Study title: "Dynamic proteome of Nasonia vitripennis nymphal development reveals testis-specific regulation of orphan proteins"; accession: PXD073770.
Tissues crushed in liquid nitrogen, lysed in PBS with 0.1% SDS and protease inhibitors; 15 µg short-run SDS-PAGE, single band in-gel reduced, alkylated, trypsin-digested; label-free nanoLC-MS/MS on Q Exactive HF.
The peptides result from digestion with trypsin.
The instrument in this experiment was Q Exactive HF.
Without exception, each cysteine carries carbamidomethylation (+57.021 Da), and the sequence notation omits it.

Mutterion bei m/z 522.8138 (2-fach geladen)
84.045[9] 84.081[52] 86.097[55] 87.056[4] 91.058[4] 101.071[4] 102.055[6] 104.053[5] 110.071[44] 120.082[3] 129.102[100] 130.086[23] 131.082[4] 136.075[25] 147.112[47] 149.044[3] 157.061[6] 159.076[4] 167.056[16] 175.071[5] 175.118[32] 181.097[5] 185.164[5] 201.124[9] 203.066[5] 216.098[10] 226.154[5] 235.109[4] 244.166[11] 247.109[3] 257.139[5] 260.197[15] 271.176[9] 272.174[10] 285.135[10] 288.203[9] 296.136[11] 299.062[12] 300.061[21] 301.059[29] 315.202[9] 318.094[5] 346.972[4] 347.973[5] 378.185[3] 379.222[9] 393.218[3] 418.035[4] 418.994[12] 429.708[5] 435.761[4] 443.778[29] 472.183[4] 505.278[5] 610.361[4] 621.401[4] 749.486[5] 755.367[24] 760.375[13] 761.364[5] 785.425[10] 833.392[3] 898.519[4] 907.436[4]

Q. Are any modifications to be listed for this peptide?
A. None.

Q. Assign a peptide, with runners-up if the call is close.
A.
- SAHKTFIIK, probability 0.95

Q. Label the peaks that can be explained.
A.
84.081	imm K-NH3
86.097	imm L/I
110.071	imm H
120.082	imm F
129.102	y1-H2O
130.086	y1-NH3
131.082	a2
147.112	y1
159.076	b2
260.197	y2
296.136	b3
393.218	b7++
443.778	y7++
621.401	y5
749.486	y6
785.425	b7
898.519	b8

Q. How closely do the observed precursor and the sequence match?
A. Theoretical m/z = 522.8137, thus error = +0.3 ppm.